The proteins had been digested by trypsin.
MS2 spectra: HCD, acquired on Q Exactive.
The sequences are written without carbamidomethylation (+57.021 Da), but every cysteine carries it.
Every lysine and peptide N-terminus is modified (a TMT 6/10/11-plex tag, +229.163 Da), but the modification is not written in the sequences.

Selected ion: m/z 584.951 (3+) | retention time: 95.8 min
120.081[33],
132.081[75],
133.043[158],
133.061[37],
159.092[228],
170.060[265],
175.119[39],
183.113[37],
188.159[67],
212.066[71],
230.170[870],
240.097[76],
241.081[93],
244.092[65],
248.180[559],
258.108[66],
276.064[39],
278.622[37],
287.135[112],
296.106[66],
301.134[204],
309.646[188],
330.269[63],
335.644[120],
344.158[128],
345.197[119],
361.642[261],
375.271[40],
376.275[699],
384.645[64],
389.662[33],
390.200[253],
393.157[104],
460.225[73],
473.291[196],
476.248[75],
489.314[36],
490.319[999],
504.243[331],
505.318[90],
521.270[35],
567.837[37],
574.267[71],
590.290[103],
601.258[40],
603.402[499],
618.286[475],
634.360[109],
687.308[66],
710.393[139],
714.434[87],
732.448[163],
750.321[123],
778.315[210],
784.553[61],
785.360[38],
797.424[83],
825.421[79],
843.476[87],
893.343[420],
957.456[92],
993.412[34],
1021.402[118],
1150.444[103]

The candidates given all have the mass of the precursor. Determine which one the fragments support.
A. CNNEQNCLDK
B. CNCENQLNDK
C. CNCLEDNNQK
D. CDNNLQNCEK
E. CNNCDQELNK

The answer is E. Compare the matched b and y ions: 4 for A, 3 for B, 3 for C, 3 for D and 11 for E.

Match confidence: firm
Peak identities:
  133.043 Imm-C(cam)
  230.170 tag ion
  240.097 internal-QE-H2O
  244.092 internal-DQ
  258.108 internal-QE
  276.064 internal-CD
  376.275 y1
  390.200 b1
  473.291 y2-NH3
  476.248 a2
  490.319 y2
  504.243 b2
  590.290 a3
  601.258 b3-NH3
  603.402 y3
  618.286 b3
  714.434 y4-H2O
  732.448 y4
  750.321 a4
  778.315 b4
  843.476 y5-NH3
  893.343 b5
  993.412 a6
  1021.402 b6
  1150.444 b7